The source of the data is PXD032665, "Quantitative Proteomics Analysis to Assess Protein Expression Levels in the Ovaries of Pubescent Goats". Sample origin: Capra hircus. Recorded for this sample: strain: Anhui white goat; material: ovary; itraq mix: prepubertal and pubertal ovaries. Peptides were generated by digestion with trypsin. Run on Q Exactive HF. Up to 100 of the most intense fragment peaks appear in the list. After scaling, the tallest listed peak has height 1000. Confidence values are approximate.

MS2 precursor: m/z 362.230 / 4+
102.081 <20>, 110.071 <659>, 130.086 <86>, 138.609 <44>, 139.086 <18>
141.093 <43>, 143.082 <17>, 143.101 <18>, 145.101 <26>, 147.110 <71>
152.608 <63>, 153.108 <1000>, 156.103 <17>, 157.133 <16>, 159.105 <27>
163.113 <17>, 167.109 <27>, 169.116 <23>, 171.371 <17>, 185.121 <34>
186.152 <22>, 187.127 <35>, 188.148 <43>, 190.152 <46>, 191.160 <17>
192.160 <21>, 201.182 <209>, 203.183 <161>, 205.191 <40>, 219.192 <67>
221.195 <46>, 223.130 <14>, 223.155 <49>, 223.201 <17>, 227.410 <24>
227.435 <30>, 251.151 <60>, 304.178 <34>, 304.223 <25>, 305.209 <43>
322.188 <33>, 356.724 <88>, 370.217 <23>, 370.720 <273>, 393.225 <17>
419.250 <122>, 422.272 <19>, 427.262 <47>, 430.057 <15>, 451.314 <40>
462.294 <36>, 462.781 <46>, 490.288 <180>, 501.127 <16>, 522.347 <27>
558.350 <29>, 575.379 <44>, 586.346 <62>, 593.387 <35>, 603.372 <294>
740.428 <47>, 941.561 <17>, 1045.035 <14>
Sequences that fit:
- [iTRAQ8plex]-NALHLAAK[iTRAQ8plex]	99%
Modified residues: an iTRAQ 8-plex tag on the N-terminus and an iTRAQ 8-plex tag on K8 | Calculated mass: 1444.8976 Da | Bond coverage: 7 of 7 | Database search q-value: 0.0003 | Observed mass: 1444.891 Da | Order taken from the database: none
Marked peaks: 110.071 immonium H, 305.209 intact tag, 370.720 b4²⁺, 419.250 b1, 422.272 y5²⁺, 427.262 b5²⁺, 451.314 y1, 462.294 a2, 462.781 b6²⁺, 490.288 b2, 522.347 y2, 575.379 a3, 586.346 b3-NH3, 593.387 y3, 603.372 b3, 740.428 b4